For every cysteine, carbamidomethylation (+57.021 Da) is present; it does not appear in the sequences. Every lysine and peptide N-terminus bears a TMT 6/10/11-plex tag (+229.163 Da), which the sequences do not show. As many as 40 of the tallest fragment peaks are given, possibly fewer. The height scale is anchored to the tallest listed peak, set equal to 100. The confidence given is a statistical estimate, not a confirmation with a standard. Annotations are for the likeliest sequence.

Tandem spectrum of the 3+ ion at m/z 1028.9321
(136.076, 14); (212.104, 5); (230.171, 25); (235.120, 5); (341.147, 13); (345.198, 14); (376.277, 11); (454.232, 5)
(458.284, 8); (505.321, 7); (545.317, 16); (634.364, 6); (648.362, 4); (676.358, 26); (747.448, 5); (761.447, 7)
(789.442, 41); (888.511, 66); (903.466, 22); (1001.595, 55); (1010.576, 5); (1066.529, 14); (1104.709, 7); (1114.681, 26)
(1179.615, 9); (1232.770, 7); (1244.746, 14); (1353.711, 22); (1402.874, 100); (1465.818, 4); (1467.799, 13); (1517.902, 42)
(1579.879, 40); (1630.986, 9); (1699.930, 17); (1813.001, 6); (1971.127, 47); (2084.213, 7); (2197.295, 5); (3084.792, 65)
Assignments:
376.28: y1
505.32: y2
634.36: y3
747.45: y4
1104.71: y5
1232.77: y6
1402.87: y8
1517.90: y9
1630.99: y10
1971.13: y13
2084.21: y14
2197.30: y15
345.20: b1
458.28: b2
545.32: b3
676.36: b4
789.44: b5
888.51: b6
1001.60: b7
1114.68: b8
648.36: a4
761.45: a5
3084.79: precursor
212.10: internal-PN
341.15: internal-PNE
454.23: internal-LPNE
230.17: intact tag
Best match: DLSMIVLLPNEIDGLQKLEEK
Posterior probability: 99%
Precursor mass error: -0.5 ppm
Order taken from the database: P9-E11, G14-L15

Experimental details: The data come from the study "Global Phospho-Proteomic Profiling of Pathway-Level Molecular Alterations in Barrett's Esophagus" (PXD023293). The sample was obtained from Homo sapiens. Sample conditions: material: esophageal biopsy; multiplexed: Barrett's esophagus, paired adjacent normal and non-Barrett's control biopsies. Digested with trypsin. Instrument for these spectra: Q Exactive HF-X. Multiply charged fragments may be listed at their singly charged m/z, since the data were charge-deconvoluted.